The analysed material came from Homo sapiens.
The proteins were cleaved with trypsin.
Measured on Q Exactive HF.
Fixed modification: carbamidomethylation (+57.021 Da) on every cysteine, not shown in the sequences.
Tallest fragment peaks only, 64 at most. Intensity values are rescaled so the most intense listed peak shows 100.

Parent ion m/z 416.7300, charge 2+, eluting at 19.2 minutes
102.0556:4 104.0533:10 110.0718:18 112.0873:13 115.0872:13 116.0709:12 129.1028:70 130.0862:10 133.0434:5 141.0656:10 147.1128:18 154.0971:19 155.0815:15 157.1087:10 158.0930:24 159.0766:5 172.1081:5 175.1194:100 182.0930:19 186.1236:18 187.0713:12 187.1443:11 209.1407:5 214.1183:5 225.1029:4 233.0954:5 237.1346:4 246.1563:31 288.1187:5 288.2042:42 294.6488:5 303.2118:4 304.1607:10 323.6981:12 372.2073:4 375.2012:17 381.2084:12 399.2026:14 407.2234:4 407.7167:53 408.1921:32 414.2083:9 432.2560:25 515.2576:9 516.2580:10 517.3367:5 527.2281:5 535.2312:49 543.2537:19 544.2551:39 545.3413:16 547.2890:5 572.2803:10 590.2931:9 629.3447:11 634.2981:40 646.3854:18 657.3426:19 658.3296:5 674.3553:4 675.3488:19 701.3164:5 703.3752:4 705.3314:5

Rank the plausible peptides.
ADTLKER (almost certain)

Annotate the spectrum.
immonium E 102.0556 | immonium R-NH3 112.0873 | y1-H2O 157.1087 | y1-NH3 158.0930 | a2 159.0766 | y1 175.1194 | b2 187.0713 | b3 288.1187 | y2 304.1607 | y5²⁺ 323.6981 | y6-H2O²⁺ 372.2073 | y6²⁺ 381.2084 | y3 432.2560 | y4 545.3413 | y5 646.3854 | b6 658.3296

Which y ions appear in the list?
y1, y2, y3, y4, y5 and y6.